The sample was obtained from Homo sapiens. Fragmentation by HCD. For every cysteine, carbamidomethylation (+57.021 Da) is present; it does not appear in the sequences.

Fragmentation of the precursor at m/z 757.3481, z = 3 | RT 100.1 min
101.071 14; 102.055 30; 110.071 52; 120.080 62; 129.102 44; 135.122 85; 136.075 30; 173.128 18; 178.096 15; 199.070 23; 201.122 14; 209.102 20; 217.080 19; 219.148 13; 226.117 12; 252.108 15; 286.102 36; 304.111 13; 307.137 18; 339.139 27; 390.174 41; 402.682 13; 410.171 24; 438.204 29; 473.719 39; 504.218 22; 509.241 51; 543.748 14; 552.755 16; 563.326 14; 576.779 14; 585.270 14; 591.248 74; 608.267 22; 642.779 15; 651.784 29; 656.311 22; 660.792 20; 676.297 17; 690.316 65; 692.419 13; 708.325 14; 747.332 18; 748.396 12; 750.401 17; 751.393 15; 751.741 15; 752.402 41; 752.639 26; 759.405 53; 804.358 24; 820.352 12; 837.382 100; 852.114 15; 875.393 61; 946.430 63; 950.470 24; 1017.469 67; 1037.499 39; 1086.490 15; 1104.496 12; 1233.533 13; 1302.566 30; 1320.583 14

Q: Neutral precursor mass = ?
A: It comes to 2269.022 Da, via (m/z − 1.00728) × 3.

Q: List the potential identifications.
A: (+42.01)-YTPSGQAGAAASESLFVSNHAY 99%

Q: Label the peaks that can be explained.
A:
390.174: y3+
504.218: y4+
591.248: y5+
690.316: y6+
837.382: y7+
950.470: y8+
1037.499: y9+
676.297: b6+
747.332: b7+
804.358: b8+
875.393: b9+
946.430: b10+
1017.469: b11+
1104.496: b12+
1233.533: b13+
1320.583: b14+
820.352: y7-NH3+
1086.490: b12-H2O+
1302.566: b14-H2O+
173.128: SL-CO internal
199.070: SE-H2O internal
201.122: SL internal
209.102: HA internal
217.080: SE internal
252.108: NH internal
286.102: SES-H2O internal
304.111: SES internal
339.139: SNH internal
101.071: imm Q
102.055: imm E
110.071: imm H
120.080: imm F
136.075: imm Y

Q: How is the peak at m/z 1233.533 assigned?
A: The ion observed at m/z 1233.533 is b13+. It represents the first 13 residues (YTPSGQAGAAASE), charge 1+.

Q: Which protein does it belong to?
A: Fructose-bisphosphate aldolase A (ALDOA, P04075), residues 343 to 364.

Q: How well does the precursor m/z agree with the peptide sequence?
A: Theory gives m/z 757.3502; the error is then -2.8 ppm.

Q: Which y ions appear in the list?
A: y3, y4, y5, y6, y7, y8 and y9.